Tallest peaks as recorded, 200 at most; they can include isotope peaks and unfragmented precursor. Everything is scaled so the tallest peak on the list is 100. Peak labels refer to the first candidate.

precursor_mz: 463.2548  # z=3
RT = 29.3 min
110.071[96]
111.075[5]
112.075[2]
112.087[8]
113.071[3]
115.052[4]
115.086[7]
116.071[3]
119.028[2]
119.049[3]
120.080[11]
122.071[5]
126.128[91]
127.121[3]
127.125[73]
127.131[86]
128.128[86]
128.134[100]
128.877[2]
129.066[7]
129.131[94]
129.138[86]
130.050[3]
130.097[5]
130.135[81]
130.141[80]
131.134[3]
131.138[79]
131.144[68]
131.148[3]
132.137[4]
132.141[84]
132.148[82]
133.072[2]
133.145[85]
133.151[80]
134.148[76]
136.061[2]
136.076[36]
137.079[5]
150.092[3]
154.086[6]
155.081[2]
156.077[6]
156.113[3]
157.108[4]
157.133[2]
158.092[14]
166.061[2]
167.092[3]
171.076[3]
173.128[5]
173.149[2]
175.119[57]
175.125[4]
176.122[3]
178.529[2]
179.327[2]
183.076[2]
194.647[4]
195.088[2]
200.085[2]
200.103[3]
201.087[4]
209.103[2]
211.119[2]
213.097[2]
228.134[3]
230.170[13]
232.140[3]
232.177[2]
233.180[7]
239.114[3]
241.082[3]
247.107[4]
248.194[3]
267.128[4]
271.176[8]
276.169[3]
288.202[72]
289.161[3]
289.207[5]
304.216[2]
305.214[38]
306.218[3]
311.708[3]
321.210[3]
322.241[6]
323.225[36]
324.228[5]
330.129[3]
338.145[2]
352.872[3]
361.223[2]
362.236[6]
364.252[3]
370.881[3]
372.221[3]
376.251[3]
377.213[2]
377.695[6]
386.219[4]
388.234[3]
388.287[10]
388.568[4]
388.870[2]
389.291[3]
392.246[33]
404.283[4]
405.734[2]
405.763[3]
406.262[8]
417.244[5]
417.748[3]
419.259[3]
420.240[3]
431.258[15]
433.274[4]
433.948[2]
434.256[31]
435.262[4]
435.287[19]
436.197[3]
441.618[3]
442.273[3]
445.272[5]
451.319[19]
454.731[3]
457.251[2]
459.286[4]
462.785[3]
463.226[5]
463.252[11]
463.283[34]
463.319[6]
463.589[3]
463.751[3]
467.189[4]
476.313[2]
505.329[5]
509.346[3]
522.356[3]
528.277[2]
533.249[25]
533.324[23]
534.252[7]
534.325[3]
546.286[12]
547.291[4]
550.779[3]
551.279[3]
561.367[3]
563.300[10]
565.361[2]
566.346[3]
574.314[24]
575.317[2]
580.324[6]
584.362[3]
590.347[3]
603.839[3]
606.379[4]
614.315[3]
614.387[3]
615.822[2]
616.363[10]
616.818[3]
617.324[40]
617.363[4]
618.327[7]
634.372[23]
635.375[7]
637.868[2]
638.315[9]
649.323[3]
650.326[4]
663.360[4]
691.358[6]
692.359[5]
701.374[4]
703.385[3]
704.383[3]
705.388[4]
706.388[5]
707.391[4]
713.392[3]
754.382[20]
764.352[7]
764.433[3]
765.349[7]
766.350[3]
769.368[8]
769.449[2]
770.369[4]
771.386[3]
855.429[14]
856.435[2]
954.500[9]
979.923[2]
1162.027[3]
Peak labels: {"110.07": "H immonium", "111.08": "H immonium isotope", "112.09": "R-NH3 immonium", "126.13": "reporter ion", "127.12": "reporter ion", "127.13": "reporter ion", "127.13": "reporter ion", "128.13": "reporter ion", "128.13": "reporter ion", "129.13": "reporter ion", "129.14": "reporter ion", "130.14": "reporter ion", "130.14": "reporter ion", "131.13": "reporter ion", "131.14": "reporter ion", "131.14": "reporter ion", "131.15": "reporter ion", "132.14": "reporter ion", "132.14": "reporter ion", "132.15": "reporter ion", "133.15": "reporter ion", "133.15": "reporter ion", "134.15": "reporter ion", "157.11": "y1-H2O", "158.09": "y1-NH3", "175.12": "y1", "176.12": "y1 isotope", "183.08": "int AE-H2O", "201.09": "int AE", "209.10": "int HA", "211.12": "int TH-CO", "239.11": "int TH", "271.18": "y2-NH3", "288.20": "y2", "289.21": "y2 isotope", "305.21": "tag ion", "306.22": "tag ion isotope", "330.13": "int AEE", "338.15": "int HAE", "377.21": "b4-H2O++", "377.70": "y6++", "386.22": "b4++", "406.26": "a1", "417.24": "y3", "434.26": "b1", "435.26": "b1 isotope", "457.25": "parent-H2O+++", "463.25": "parent+++", "463.59": "parent+++ isotope", "467.19": "int HAEE", "505.33": "a2", "528.28": "y4-H2O", "533.32": "b2", "534.33": "b2 isotope", "546.29": "y4", "547.29": "y4 isotope", "550.78": "b7++", "551.28": "b7++ isotope", "606.38": "a3", "616.36": "b3-H2O", "617.32": "y5", "617.36": "b3-H2O isotope", "618.33": "y5 isotope", "634.37": "b3", "635.38": "b3 isotope", "754.38": "y6", "855.43": "y7", "856.44": "y7 isotope", "954.50": "y8"}
Rank 1: (tmtpro)-EVTHAEEIR
Confidence: 99%
Modifications: a TMTpro tag on the N-terminus
Chemical formula: C53[13C]7H99N15[15N]2O20
Monoisotopic mass: 1386.7428 Da
Error: -0.2 ppm
Explained intensity: 73%
Bonds covered: 8 of 8
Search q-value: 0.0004
Neutral mass: 1386.743 Da

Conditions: The material is from Homo sapiens. The proteins were cleaved with trypsin. Acquired on Orbitrap Exploris 480 with HCD.